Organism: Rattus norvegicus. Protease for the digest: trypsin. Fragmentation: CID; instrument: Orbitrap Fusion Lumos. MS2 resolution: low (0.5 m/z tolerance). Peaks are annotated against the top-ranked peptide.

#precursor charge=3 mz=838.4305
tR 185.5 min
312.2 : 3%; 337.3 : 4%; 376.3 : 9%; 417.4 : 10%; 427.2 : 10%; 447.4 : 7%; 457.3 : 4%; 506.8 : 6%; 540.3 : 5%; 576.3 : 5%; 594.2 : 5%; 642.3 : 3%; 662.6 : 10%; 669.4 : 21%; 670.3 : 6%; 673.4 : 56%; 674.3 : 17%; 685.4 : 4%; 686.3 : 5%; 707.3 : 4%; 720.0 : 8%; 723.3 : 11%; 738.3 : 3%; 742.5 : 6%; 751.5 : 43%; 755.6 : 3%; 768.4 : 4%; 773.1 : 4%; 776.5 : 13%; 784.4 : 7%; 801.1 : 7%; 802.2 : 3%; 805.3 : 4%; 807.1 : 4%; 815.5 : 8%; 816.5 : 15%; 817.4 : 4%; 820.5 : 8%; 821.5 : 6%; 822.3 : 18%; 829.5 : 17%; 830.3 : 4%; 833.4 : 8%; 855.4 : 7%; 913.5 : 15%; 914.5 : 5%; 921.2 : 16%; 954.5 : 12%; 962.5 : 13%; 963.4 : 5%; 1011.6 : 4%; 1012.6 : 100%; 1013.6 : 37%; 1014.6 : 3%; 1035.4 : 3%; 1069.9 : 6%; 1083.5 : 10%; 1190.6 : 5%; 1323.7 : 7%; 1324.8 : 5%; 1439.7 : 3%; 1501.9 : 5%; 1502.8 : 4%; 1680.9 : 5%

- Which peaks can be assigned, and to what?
  376.3 = y1 +K(+229.16); 447.4 = y2 +A; 576.3 = y3 +E; 673.4 = y4 +P; 337.3 = y4 2+; 833.4 = y5 +C(+57.02); 417.4 = y5 2+; 962.5 = y6 +E; 1190.6 = y8 +DL; 751.5 = y11 2+ +PDV; 801.1 = y12 2+ +V; 685.4 = b5; 784.4 = b6 +V; 913.5 = b7 +E; 1012.6 = b8 +V; 1323.7 = b11 +PDV; 662.6 = b11 2+; 720.0 = b12 2+ +D; 776.5 = b13 2+ +L; 1680.9 = b14 +E; 921.2 = b15 2+ +C(+57.02); 815.5 = y5-H2O; 816.5 = y5-NH3; 742.5 = y11-H2O 2+; 674.3 = y4 isotope; 817.4 = y5-NH3 isotope; 914.5 = b7 isotope; 1013.6 = b8 isotope; 1324.8 = b11 isotope

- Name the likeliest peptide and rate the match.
    (+229.16)-GPSVDVEVPDVDLEC(+57.02)PEAK(+229.16) (99%)

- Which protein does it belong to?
  AHNAK nucleoprotein (Ahnak, A0ABK0LFP9), residues 1961 to 1979.

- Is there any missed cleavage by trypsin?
  Zero missed sites.

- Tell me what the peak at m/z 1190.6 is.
  m/z 1190.6 is due to y8, that is, the last 8 residues (DLECPEAK), charge 1+.